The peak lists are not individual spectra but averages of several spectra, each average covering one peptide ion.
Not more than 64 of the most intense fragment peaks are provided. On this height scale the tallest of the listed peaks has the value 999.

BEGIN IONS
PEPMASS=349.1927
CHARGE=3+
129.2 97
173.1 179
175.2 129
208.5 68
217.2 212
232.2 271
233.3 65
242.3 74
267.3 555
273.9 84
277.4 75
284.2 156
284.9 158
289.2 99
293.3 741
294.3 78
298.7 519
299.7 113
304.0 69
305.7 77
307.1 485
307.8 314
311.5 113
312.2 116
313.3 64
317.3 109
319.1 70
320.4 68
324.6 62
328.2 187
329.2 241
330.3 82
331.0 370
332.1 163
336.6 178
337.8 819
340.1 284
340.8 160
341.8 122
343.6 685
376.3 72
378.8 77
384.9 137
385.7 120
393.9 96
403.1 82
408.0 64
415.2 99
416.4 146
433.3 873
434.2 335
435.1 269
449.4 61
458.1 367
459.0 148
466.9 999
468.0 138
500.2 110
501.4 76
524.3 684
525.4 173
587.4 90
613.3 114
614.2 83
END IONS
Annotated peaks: 175.2 -> y1 +R | 232.2 -> y2 +G | 433.3 -> y4 +SN | 217.2 -> y4²⁺ | 273.9 -> y5²⁺ +L | 466.9 -> y8²⁺ +KEE | 500.2 -> b4 | 613.3 -> b5 +L | 307.1 -> b5²⁺ | 408.0 -> b7²⁺ +SN | 328.2 -> y3-H2O | 329.2 -> y3-NH3 or y6-H2O²⁺ | 434.2 -> y4 M+1
Peptide: IKEELSNGR, firm, 99%
Modified residues: none; Intensity explained: 29%; Bond coverage: 5 of 8; Source protein: Protein translocase subunit SecD (secD, P0AG90); Protein positions: 528-536; Residues the ladder does not order: K2-E4, S6-N7

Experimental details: Sample: Escherichia coli. Which fragmentation method? CID. Fragment masses are of low resolution, good to about 0.5 m/z.